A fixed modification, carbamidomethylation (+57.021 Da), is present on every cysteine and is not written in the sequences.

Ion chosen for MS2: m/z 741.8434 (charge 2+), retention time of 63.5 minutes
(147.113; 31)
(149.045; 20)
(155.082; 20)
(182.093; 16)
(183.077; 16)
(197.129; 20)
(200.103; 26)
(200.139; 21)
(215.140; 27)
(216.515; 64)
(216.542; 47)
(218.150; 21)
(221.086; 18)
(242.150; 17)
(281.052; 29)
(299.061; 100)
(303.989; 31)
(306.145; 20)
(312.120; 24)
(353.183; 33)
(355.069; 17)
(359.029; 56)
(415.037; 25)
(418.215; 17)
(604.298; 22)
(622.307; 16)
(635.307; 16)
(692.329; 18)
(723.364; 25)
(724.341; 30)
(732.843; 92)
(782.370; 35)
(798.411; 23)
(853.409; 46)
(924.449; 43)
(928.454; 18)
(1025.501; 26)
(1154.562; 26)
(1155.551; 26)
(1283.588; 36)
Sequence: QAEETAAFEEVMK
Probability correct: 0.99
Theoretical neutral mass: 1481.6708 Da
Matched intensity: 36%
Cleavages seen: 8 of 12
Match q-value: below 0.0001
Precursor neutral mass: 1481.672 Da
Order not fixed by the main ion series: Q1-A2, E9-M12
Fragment annotation: 147.113 [y1], 635.307 [y5], 782.370 [y6], 853.409 [y7], 924.449 [y8], 1025.501 [y9], 1154.562 [y10], 1283.588 [y11], 200.103 [b2], 182.093 [b2-H2O], 183.077 [b2-NH3], 312.120 [b3-NH3], 732.843 [precursor-H2O++]

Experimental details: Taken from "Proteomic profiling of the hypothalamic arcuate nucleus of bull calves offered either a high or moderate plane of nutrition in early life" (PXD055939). Origin (species): Bos taurus. The study asks how a high versus moderate plane of nutrition from 2 to 12 weeks of age affects the proteome of the hypothalamic arcuate nucleus in dairy bull calves, in the context of earlier reproductive development. Arcuate nucleus tissue was collected at 12 weeks of age from calves in both diet groups and analysed by label-free proteomics, alongside miRNA and mRNA sequencing. Conditions of this sample: material: hypothalamic arcuate nucleus. Protein cleavage by trypsin. Fragmentation by HCD; spectra measured on Q Exactive HF.